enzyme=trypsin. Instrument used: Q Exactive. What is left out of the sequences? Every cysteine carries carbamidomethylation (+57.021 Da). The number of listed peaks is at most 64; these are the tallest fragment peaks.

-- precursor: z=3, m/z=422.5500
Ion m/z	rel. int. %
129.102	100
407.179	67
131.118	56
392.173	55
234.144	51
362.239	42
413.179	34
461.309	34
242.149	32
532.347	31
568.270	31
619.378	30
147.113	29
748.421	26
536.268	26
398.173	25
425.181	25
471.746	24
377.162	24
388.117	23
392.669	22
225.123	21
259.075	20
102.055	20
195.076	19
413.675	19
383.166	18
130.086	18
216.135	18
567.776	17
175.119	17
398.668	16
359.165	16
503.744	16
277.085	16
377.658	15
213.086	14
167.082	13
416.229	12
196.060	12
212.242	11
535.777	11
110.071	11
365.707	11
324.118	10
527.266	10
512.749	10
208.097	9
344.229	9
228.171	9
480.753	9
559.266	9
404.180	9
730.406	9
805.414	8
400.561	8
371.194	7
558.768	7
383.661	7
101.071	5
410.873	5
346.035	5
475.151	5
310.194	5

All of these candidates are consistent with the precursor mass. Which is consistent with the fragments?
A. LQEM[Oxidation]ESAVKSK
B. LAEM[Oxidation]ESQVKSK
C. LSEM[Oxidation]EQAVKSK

A, LQEM[Oxidation]ESAVKSK.

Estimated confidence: 0.99
Peak assignments:
immonium Q	101.071
immonium E	102.055
y1-H2O	129.102
y1-NH3	130.086
y1	147.113
y2-H2O	216.135
b2-NH3	225.123
y2	234.144
b2	242.149
y6(2+)	310.194
y3-H2O	344.229
y3	362.239
y7-H2O(2+)	365.707
b3	371.194
y4	461.309
y9-CH4SO(2+)	480.753
y9-H2O(2+)	503.744
y9(2+)	512.749
y5	532.347
y10-H2O(2+)	567.776
y10-NH3(2+)	568.270
y6	619.378
y7-H2O	730.406
y7	748.421